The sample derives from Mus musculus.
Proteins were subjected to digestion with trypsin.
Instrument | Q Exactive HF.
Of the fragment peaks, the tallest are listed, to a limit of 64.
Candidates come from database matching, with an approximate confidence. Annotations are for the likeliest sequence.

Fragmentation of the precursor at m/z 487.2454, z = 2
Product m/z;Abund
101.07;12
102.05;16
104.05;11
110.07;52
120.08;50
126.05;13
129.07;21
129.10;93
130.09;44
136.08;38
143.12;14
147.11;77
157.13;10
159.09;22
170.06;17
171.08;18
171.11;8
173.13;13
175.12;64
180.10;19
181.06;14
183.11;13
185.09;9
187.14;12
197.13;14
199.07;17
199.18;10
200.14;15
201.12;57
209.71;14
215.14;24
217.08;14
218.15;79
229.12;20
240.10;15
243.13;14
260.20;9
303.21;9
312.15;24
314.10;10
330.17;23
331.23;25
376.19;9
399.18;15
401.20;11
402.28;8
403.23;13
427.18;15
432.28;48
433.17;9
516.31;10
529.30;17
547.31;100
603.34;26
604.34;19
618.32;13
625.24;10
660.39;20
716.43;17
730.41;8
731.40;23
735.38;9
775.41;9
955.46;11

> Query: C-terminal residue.
Lysine [K].

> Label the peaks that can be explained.
101.07: immonium Q, 129.10: y1-H2O, 130.09: y1-NH3, 147.11: y1, 171.08: a2, 181.06: b2-H2O, 199.07: b2, 200.14: y2-H2O, 201.12: y2-NH3, 218.15: y2, 312.15: internal-LDT-H2O, 314.10: b3, 330.17: internal-LDT, 331.23: y3, 399.18: a4, 401.20: internal-DTLA, 427.18: b4, 432.28: y4, 529.30: y5-H2O, 547.31: y5, 625.24: b6-H2O, 660.39: y6, 775.41: y7

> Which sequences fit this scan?
(pyro)-QSDLDTLAK [99%]

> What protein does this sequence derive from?
Ornithine transcarbamylase, mitochondrial (Otc, P11725), residues 145 to 153.

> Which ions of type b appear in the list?
b2, b3 and b4.